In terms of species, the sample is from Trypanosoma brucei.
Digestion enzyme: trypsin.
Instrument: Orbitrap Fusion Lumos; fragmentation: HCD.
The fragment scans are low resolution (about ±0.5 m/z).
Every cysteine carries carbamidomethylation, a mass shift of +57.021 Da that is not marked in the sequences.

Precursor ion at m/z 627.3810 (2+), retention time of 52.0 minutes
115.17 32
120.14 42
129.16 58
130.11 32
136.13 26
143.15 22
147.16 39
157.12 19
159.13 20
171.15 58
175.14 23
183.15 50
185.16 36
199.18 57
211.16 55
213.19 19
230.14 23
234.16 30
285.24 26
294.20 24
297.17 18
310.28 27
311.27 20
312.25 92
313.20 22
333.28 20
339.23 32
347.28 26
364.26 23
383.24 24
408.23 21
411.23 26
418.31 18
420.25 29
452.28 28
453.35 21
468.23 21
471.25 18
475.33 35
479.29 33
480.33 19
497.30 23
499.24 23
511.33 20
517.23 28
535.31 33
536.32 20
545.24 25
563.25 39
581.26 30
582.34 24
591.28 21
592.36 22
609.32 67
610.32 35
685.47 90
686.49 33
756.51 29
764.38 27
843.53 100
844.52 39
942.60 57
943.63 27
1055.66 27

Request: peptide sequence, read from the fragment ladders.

From precursor m/z 627.3810 and charge 2+, the neutral mass comes to 1252.747 Da.

y ions read from the C-terminal end; the starting point is water plus a proton (19.018):
y1 147.16: +128.14 = K/Q
y2 234.16: +87.00 = S
y3 347.28: +113.12 = L/I
y4 418.31: +71.03 = A
y5 475.33: +57.02 = G
y7 685.47: +210.14 = a gap that fits L/I + P (order open)
y8 756.51: +71.04 = A
y9 843.53: +87.02 = S
y10 942.60: +99.07 = V
y11 1055.66: +113.06 = L/I
Remainder from the last y ion to MH+: 198.09 = a gap that fits P + T, or V + V (order open)

b series from the N-terminal end, starting value H+ (1.007):
b2 199.18: +198.17 = a gap that fits P + T, or V + V (order open)
b3 312.25: +113.07 = L/I
b4 411.23: +98.98 = V

From these steps alone: {198.17}LVSA{210.14}GALS(K/Q). Leu and Ile weigh the same, so both are written L.

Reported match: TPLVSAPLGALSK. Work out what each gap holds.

The gap of 198.17 is TP, calculated 198.100.
The gap of 210.14 is PL, calculated 210.137.
Total: 1252.739 Da calculated, 1252.747 Da from the precursor.

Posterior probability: 99%
Identified fragments: 129.16 [y1-H2O], 147.16 [y1], 171.15 [a2], 199.18 [b2], 234.16 [y2], 294.20 [b3-H2O], 312.25 [b3], 347.28 [y3], 383.24 [a4], 411.23 [b4], 418.31 [y4], 475.33 [y5], 685.47 [y7], 686.49 [y7+i], 756.51 [y8], 843.53 [y9], 844.52 [y9+i], 942.60 [y10], 943.63 [y10+i], 1055.66 [y11]